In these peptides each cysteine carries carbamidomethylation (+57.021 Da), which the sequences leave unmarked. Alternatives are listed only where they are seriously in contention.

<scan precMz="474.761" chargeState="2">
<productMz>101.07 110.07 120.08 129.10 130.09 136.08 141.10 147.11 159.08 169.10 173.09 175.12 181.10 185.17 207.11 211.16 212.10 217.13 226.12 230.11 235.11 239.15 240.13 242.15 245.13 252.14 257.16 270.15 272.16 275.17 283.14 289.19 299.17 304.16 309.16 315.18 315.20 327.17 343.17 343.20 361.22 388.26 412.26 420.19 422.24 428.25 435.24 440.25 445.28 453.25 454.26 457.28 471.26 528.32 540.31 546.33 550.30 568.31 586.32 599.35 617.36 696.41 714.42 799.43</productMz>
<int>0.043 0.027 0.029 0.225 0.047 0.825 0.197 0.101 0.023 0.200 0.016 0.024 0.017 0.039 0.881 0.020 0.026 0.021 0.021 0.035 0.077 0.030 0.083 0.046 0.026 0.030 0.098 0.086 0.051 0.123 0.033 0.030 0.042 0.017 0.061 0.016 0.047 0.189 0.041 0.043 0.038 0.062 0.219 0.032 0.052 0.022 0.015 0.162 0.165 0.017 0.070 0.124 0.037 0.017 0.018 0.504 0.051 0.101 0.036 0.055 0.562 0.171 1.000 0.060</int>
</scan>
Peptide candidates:
1) AYPATGLQK: 99%
Formula: C43H69N11O13
Organism: Caenorhabditis elegans
Measured neutral mass: 947.507 Da
Order not fixed by the main ion series: A1-Y2
Fragment assignments:
147.11	y1 +K
275.17	y2 +Q
388.26	y3 +L
445.28	y4 +G
546.33	y5 +T
617.36	y6 +A
714.42	y7 +P
235.11	b2 +AY
129.10	y1-18
130.09	y1-17
257.16	y2-18
428.25	y4-17
528.32	y5-18
599.35	y6-18
696.41	y7-18
207.11	a2
141.10	int(PA-28)
159.08	int(TG)
169.10	int(PA)
173.09	int(AT)
212.10	int(ATG-18)
230.11	int(ATG)
242.15	int(LQ)
252.14	int(PAT-18)
270.15	int(PAT)
272.16	int(TGL)
299.17	int(GLQ)
327.17	int(PATG)
343.20	int(ATGL)
440.25	int(PATGL)
568.31	int(PATGLQ)
101.07	Imm-Q
136.08	Imm-Y

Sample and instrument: The sample was taken from Caenorhabditis elegans. Proteins were subjected to digestion with chymotrypsin.